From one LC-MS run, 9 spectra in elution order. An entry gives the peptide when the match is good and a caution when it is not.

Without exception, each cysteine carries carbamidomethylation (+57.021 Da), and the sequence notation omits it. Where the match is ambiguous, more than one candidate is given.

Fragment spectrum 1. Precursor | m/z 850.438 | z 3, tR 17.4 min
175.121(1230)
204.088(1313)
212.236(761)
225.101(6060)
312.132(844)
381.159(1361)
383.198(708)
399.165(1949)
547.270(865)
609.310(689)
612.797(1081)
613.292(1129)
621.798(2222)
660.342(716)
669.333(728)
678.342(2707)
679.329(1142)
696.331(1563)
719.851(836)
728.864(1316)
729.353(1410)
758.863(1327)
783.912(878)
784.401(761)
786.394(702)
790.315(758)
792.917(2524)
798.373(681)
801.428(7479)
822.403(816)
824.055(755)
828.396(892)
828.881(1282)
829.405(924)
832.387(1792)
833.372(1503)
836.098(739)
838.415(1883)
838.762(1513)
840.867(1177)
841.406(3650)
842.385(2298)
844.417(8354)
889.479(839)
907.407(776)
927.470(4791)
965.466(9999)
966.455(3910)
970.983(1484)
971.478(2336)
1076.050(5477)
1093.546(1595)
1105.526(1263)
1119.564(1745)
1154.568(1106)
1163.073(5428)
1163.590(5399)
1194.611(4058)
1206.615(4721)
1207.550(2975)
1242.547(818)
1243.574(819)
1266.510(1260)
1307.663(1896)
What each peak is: y1 at 175.121, y9 at 965.466, y10 at 1093.546, y10²⁺ at 547.270, y11 at 1194.611, y12 at 1307.663, y18²⁺ at 927.470, y19²⁺ at 970.983, y21²⁺ at 1076.050, y22²⁺ at 1119.564, y23²⁺ at 1163.073, y24²⁺ at 1206.615, b2 at 225.101, b3 at 312.132, b4 at 399.165, b6 at 609.310, b7 at 696.331, b12 at 1105.526, b13²⁺ at 621.798, b14²⁺ at 678.342, b15²⁺ at 728.864, b16²⁺ at 792.917, y23-NH3²⁺ at 1154.568, b4-H2O at 381.159, b9-H2O at 832.387, b13-H2O²⁺ at 612.797, b14-H2O²⁺ at 669.333, b15-H2O²⁺ at 719.851, b16-H2O²⁺ at 783.912, b16-NH3²⁺ at 784.401, precursor-H2O³⁺ at 844.417, y19²⁺ isotope at 971.478
Best hit: HSSSPLSPGGPTHLTKPTTTSSSER, 99%
Theoretical neutral mass: 2548.2518 Da
Share of listed intensity explained: 62%
Bond coverage: 12 of 24
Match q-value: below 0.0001
Order not shown by the fragments: P5-L6, P8-T12, P17-E24

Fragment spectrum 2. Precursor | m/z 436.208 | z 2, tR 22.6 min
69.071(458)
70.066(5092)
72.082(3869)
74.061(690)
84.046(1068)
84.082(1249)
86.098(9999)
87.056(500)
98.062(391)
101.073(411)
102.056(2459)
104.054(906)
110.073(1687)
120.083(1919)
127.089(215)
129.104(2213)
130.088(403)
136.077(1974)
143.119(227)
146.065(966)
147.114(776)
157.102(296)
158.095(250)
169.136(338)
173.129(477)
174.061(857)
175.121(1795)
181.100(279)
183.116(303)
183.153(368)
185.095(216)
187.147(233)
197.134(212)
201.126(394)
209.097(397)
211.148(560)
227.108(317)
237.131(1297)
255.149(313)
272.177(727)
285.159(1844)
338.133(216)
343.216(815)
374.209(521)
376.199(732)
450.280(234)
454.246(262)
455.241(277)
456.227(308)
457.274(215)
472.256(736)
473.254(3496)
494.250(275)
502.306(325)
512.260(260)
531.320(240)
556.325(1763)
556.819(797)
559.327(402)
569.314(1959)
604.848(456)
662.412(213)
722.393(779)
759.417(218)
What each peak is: y1 at 175.121, y2 at 272.177, y3 at 343.216, y4 at 472.256, y5 at 569.314, y5²⁺ at 285.159, b1 at 174.061, y1-NH3 at 158.095, y2-NH3 at 255.149, y4-H2O at 454.246, a1 at 146.065, immonium P at 70.066, immonium E-H2O at 84.046, immonium E at 102.056, immonium M at 104.054
Best hit: [Acetyl]-MEPEAPR, 99%
Theoretical neutral mass: 870.3906 Da
Share of listed intensity explained: 31%
Bond coverage: 6 of 6
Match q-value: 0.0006
Order not shown by the fragments: none

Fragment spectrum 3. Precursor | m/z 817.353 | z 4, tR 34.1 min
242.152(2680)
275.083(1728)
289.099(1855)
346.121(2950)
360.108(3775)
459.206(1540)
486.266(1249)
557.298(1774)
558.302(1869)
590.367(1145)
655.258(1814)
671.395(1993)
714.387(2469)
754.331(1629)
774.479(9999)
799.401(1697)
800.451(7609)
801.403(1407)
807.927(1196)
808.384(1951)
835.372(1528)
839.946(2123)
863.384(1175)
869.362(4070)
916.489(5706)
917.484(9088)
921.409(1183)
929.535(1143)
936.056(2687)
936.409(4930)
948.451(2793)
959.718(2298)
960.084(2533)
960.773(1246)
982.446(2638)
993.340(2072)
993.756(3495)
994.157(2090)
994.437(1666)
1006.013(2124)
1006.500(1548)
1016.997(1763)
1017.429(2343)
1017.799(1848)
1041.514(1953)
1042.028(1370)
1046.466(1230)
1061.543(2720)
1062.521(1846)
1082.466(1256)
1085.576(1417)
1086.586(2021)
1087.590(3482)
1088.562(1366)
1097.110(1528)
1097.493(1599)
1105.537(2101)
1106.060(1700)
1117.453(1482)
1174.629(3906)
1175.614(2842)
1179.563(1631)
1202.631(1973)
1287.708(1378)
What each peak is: y5 at 655.258, y6 at 754.331, y7 at 869.362, y8 at 982.446, y14²⁺ at 835.372, y16²⁺ at 921.409, y18²⁺ at 1046.466, y22³⁺ at 863.384, y24³⁺ at 936.056, b3 at 289.099, b19²⁺ at 1017.429
Best hit: GCATASMCQHAHLGDAFSMNHIDVSCCTK, 90%
Theoretical neutral mass: 3265.3290 Da
Share of listed intensity explained: 14%
Bond coverage: 11 of 28
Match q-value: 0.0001
Order not shown by the fragments: G1-A3, T4-A5, S6-M7, C8-A11, H12-L13, G14-D15, A16-M19, N20-H21, S25-K29

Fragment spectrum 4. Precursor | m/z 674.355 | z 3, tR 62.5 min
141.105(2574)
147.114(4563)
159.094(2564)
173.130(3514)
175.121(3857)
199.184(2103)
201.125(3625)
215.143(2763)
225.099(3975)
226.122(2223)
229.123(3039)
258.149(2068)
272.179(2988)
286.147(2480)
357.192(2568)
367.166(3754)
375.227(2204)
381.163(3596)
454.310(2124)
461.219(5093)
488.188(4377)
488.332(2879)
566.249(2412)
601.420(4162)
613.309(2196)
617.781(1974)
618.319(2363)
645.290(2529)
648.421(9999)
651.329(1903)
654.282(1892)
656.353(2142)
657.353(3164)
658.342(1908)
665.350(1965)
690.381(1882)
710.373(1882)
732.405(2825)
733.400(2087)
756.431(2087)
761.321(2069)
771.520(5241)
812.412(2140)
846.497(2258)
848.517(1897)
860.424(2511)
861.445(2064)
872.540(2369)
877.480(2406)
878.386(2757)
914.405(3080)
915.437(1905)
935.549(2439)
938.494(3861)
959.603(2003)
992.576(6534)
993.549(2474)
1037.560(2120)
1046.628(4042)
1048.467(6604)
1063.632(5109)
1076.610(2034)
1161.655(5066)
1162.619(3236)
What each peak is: y1 at 175.121, y4 at 488.332, y5 at 601.420, y7 at 771.520, y9 at 959.603, y10 at 1046.628, y11 at 1161.655, b2 at 225.099, b6 at 761.321, b6²⁺ at 381.163, b12²⁺ at 654.282, y13-H2O²⁺ at 690.381, b10-H2O²⁺ at 566.249
Best hit: SHDHFHVDSSTGLISLLR, 99%
Theoretical neutral mass: 2020.0126 Da
Share of listed intensity explained: 22%
Bond coverage: 10 of 17
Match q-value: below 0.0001
Order not shown by the fragments: S1-H2, D3-H6, S10-T11, S15-L17

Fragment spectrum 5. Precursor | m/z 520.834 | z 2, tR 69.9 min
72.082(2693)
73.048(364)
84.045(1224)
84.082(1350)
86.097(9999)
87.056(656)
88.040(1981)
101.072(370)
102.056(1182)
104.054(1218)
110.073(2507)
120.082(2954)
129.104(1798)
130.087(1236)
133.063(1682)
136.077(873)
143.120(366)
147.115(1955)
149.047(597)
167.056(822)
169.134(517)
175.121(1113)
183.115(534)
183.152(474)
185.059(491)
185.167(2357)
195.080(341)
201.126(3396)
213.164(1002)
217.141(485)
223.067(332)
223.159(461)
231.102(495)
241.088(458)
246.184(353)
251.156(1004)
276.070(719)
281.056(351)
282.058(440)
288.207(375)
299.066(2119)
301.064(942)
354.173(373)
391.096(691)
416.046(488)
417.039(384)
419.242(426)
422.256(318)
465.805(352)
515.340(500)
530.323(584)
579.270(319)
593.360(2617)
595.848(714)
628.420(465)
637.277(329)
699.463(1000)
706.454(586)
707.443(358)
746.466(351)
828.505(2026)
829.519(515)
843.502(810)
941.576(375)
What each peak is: y1 at 175.121, y2 at 288.207, y4 at 515.340, y5 at 628.420, y6 at 699.463, y7 at 828.505, y8 at 941.576, b2 at 213.164, a2 at 185.167, immonium V at 72.082, immonium E-H2O at 84.045, immonium L/I at 86.097, immonium Q at 101.072, immonium E at 102.056
Best hit: VLEALQVLR, 99%
Theoretical neutral mass: 1039.6390 Da
Share of listed intensity explained: 36%
Bond coverage: 7 of 8
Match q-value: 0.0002
Order not shown by the fragments: Q6-V7

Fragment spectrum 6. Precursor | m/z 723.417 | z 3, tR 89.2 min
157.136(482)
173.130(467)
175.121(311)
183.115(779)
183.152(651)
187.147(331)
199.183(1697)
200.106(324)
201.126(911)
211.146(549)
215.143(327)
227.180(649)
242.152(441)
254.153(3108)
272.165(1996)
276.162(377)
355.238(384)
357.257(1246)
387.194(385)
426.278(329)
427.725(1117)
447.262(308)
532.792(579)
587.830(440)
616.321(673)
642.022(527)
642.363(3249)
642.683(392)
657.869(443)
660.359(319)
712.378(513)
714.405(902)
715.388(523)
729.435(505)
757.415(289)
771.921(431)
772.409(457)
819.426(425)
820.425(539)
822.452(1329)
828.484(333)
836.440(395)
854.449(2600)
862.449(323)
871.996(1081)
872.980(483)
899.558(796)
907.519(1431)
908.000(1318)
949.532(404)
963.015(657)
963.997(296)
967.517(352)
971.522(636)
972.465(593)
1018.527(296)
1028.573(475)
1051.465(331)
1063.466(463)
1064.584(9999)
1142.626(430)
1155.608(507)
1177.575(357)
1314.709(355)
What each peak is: y7 at 828.484, y11 at 1314.709, y11²⁺ at 657.869, y12²⁺ at 714.405, y13²⁺ at 771.921, y14²⁺ at 822.452, y17²⁺ at 971.522, b3 at 355.238, b4 at 426.278, y3-NH3 at 387.194, y17-NH3²⁺ at 963.015, a2 at 199.183
Best hit: LLQAVTDLGWSRPTLIQEK, 90%
Theoretical neutral mass: 2167.2001 Da
Share of listed intensity explained: 14%
Bond coverage: 8 of 18
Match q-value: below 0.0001
Order not shown by the fragments: G9-R12, P13-K19

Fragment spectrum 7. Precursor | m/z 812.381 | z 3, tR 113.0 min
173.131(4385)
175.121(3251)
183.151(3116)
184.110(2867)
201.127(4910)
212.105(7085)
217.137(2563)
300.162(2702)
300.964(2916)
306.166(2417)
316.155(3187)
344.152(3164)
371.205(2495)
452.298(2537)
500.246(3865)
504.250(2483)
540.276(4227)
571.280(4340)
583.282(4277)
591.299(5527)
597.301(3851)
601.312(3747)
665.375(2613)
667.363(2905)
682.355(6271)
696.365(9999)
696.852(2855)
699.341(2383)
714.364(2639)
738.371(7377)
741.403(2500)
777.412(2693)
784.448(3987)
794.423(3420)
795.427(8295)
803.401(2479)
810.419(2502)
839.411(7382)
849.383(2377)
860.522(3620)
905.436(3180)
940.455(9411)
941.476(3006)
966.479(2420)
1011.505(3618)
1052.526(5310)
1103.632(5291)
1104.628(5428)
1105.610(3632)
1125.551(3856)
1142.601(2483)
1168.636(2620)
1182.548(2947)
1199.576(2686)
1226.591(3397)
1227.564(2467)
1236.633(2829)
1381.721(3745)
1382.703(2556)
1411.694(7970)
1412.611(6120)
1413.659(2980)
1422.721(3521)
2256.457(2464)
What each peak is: y1 at 175.121, y4 at 504.250, y5 at 591.299, y6 at 738.371, y7 at 839.411, y8 at 940.455, y9 at 1011.505, y10 at 1125.551, y11 at 1226.591
Best hit: DASACVIMFDVTNATTFSNSQR, 90%
Theoretical neutral mass: 2434.0893 Da
Share of listed intensity explained: 19%
Bond coverage: 9 of 21
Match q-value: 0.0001
Order not shown by the fragments: D1-V11, N19-Q21

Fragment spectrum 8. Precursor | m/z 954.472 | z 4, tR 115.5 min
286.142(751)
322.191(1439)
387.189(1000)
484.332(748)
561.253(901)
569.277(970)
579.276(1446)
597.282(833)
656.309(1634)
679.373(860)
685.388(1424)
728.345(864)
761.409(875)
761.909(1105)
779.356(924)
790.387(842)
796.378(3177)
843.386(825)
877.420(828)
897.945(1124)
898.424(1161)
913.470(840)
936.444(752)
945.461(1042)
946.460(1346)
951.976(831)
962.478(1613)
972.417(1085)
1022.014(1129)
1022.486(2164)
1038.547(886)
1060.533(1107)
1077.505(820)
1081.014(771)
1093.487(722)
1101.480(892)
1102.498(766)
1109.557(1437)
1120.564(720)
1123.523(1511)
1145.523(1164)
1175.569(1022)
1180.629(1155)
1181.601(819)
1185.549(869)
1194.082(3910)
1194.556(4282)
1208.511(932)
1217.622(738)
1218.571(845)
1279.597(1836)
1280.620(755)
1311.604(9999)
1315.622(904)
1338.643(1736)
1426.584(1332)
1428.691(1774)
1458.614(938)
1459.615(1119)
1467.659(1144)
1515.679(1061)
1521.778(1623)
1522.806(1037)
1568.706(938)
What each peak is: y10 at 1217.622, y16²⁺ at 951.976, y18²⁺ at 1081.014, y20²⁺ at 1194.082, y20³⁺ at 796.378, b11 at 1145.523, b13 at 1315.622, b14 at 1428.691, y20-NH3²⁺ at 1185.549
Best hit: MGGEDDELKGLLGLPEEETELDNLTEFNTAHNKR, 60%

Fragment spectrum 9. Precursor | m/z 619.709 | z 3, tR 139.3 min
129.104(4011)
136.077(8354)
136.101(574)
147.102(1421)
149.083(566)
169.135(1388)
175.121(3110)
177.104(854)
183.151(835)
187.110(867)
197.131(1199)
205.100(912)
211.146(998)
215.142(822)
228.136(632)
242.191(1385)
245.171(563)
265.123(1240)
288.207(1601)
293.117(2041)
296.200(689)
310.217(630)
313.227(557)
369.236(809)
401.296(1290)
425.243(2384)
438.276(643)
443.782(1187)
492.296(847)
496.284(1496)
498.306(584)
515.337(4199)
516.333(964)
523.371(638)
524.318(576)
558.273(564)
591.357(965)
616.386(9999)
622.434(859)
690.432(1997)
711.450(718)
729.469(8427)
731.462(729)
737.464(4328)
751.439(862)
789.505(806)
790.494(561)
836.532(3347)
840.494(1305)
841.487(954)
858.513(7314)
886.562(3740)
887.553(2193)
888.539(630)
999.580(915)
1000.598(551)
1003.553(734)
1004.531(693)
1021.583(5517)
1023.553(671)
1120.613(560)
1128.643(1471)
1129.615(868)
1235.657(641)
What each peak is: y1 at 175.121, y2 at 288.207, y3 at 401.296, y4 at 515.337, y5 at 616.386, y6 at 729.469, y7 at 858.513, y8 at 1021.583, b2 at 242.191, b3 at 313.227, b5 at 523.371, b6 at 622.434, b7 at 737.464, b7²⁺ at 369.236, b8 at 836.532, b10 at 1128.643, y4-NH3 at 498.306, y6-H2O at 711.450, y7-H2O at 840.494, y7-NH3 at 841.487, b3-NH3 at 296.200, b4-NH3²⁺ at 197.131, PL-CO internal at 183.151, PL internal at 211.146, LT internal at 215.142, NL internal at 228.136, YE-CO internal at 265.123, YE internal at 293.117, PLV internal at 310.217, PLVD internal at 425.243, PLVDV internal at 524.318, immonium Y at 136.077
Best hit: LKAPLVDVYELTNLLR, 99%
Theoretical neutral mass: 1856.0771 Da
Share of listed intensity explained: 69%
Bond coverage: 13 of 15
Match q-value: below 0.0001
Order not shown by the fragments: L1-K2, P4-L5

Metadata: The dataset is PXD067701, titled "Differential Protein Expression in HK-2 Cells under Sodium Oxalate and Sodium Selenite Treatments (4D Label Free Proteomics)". The sample originates from Homo sapiens. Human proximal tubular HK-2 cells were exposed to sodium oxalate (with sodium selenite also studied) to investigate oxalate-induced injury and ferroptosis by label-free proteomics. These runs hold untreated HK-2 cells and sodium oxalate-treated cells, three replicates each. Recorded for this sample: strain: HK-2; material: cells. For digestion, trypsin was used. Spectra were acquired by HCD fragmentation; the instrument was Q Exactive.